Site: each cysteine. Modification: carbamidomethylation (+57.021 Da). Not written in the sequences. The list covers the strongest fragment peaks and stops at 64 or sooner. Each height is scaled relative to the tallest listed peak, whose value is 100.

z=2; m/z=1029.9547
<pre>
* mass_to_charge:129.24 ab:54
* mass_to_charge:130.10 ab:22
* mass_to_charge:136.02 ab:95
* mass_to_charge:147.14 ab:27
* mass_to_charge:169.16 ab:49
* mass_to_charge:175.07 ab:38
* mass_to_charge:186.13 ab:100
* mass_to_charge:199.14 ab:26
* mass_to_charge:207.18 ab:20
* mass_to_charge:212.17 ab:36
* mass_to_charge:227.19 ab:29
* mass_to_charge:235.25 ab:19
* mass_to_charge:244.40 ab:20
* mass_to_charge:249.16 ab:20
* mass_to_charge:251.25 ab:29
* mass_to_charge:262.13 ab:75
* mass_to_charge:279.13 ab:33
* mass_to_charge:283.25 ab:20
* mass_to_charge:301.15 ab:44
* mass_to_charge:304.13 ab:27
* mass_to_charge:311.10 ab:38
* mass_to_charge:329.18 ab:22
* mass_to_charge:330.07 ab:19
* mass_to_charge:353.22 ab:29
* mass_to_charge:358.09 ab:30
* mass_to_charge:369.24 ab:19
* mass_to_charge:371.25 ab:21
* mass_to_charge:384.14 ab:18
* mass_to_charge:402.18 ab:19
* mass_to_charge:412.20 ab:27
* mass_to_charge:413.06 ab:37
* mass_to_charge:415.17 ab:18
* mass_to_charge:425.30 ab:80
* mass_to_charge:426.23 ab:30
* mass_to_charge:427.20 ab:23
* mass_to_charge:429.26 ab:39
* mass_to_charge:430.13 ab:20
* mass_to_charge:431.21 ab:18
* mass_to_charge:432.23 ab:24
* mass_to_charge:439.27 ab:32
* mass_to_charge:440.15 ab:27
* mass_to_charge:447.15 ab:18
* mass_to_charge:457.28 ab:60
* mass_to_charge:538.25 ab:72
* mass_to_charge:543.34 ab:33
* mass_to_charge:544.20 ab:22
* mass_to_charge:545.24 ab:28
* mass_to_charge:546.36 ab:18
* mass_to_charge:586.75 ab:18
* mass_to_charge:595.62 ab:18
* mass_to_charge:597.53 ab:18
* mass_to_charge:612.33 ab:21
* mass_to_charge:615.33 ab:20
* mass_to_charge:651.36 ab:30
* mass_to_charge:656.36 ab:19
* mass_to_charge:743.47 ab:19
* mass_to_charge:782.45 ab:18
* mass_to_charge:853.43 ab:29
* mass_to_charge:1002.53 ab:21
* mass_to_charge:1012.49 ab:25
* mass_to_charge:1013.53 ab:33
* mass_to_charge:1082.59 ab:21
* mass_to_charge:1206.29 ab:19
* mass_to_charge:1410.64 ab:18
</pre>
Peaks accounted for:
mz,ion
147.14,y1
262.13,y2
425.30,y3
538.25,y4
651.36,y5
782.45,y6
853.43,y7
1082.59,y9
1410.64,y12
186.13,b2
447.15,b4-NH3
136.02,Imm-Y
426.23,y3 isotope
Top hit: GQYDGQEAQNDAMILYDK (confident)
Elemental formula: C87H131N23O33S; Calculated monoisotopic mass: 2057.9000 Da; Precursor error: -2.5 ppm; Bond coverage: 10 of 17; From protein: A-kinase anchor protein 10, mitochondrial (AKAP10, O43572); Residues: 424-441; Measured neutral mass: 2057.895 Da

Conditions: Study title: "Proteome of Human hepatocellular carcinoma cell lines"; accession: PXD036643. Origin (species): Homo sapiens. Digestion protease: trypsin. These are HCD spectra acquired on Q Exactive HF. Low-resolution MS/MS; allow 0.5 m/z on fragment masses.